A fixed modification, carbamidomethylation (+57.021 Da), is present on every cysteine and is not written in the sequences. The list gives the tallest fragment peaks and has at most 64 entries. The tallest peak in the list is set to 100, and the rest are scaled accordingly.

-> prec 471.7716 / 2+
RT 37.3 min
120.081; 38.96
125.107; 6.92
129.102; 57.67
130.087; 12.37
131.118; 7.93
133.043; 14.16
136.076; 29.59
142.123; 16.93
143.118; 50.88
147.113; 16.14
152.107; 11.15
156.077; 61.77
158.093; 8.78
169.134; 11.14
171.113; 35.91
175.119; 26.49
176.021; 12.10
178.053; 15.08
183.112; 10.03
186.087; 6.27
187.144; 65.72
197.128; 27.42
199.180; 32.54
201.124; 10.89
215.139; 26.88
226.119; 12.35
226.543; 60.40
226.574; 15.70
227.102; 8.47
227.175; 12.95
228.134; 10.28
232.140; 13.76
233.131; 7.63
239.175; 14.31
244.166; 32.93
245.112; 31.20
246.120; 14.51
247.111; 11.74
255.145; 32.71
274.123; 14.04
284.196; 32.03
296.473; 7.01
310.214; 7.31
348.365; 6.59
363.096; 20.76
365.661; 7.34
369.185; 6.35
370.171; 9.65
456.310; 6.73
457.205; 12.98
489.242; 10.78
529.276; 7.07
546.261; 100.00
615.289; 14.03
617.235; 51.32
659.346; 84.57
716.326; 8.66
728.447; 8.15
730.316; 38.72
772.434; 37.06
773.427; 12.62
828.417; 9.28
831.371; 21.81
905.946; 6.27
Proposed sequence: GIIIGQEGR
ID confidence: 99%
Alternatives: n/a
Modifications: none | Calculated mass: 941.5294 Da | Error: -0.8 ppm | Intensity explained: 28% | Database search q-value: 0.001 | Protein match: GTPase Era (era, A0AAE5XC52) | Taxon: Fervidobacterium changbaicum | Neutral mass: 941.529 Da | Residues whose order the peaks leave open: G1-I2, Q6-E7
Fragment assignments:
143.118,a2
158.093,y1-NH3
171.113,b2
175.119,y1
232.140,y2
284.196,b3
489.242,y4
546.261,y5
659.346,y6
772.434,y7

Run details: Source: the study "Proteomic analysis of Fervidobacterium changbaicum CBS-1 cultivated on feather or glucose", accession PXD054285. The biological source of the sample is Fervidobacterium changbaicum. Experimental condition: strain: CBS-1; genome: CP026721. The peptides come from proteins digested with trypsin. Instrument of acquisition: Orbitrap Exploris 480.